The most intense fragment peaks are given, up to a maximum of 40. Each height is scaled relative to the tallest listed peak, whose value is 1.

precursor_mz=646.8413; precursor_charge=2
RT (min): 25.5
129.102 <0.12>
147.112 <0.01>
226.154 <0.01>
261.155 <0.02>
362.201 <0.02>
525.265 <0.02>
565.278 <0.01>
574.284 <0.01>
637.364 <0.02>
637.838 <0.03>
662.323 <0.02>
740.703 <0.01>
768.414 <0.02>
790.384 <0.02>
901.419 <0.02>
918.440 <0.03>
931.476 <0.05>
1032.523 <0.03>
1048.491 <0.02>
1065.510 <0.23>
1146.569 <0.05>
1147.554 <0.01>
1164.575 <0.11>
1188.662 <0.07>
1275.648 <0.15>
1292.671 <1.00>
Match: KVFQQHYTNK
Est. probability: 99%
Elemental formula: C59H89N17O16 | Monoisotopic mass: 1291.6673 Da | Precursor mass error: +0.6 ppm | Explained intensity: 86% | Source protein: Mitotic checkpoint serine/threonine-protein kinase BUB1 (BUB1, O43683) | Position in protein: 1056-1065 | Stretches of unproven order: none
Labelled peaks: y1-H2O 129.102, y1 147.112, y2 261.155, y3 362.201, y4 525.265, b9-NH3^2+ 565.278, precursor-H2O^2+ 637.838, y5 662.323, b6 768.414, y6 790.384, y7-NH3 901.419, y7 918.440, b7 931.476, b8 1032.523, y8 1065.510, b9 1146.569, y9-NH3 1147.554, y9 1164.575, precursor 1292.671

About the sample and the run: This one is from Homo sapiens. Peptides analyzed as is, no protease digest. For these measurements the instrument was Orbitrap Fusion Lumos.